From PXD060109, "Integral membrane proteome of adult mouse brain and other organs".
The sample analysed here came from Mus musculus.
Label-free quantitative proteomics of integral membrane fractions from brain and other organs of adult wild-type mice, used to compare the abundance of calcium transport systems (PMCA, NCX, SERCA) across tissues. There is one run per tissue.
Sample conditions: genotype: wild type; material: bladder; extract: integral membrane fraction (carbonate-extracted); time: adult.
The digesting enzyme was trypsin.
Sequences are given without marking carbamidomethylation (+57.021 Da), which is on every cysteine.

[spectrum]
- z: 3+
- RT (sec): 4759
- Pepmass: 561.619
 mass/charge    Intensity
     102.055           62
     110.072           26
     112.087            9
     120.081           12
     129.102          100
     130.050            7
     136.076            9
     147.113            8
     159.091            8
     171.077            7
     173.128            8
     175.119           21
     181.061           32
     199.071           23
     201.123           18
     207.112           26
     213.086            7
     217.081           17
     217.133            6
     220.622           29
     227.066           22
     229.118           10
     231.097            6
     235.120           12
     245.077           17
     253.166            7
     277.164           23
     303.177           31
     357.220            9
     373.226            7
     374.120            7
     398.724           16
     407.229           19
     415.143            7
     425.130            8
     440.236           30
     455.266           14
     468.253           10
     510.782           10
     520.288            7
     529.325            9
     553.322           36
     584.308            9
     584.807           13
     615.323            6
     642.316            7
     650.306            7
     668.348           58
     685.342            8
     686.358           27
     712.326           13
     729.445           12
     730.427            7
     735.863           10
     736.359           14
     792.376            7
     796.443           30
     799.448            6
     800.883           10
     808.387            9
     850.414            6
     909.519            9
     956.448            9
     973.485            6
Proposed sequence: SFPHAGTWLAAHPYK, probability 90%
Elemental formula: C81H111N21O19
Monoisotopic mass: 1681.8365 Da
Cleavages seen: 5 of 14
Source protein: Sushi domain-containing protein 2 (Susd2, Q9DBX3)
Position in protein: 134-148
Observed mass: 1681.835 Da
Annotated peaks:
mz,ion
110.072,H immonium
120.081,F immonium
129.102,y1-H2O
136.076,Y immonium
147.113,y1
159.091,W immonium
207.112,a2
407.229,y3
615.323,y5
686.358,y6
799.448,y7
Probably co-isolated: EDESIRPFKVETSDEEIKDLHQR (5+), giving y1 175.119, b2 245.077, y2 303.177, b3 374.120, y3 440.236, y4 553.322, y5 668.348, y6 796.443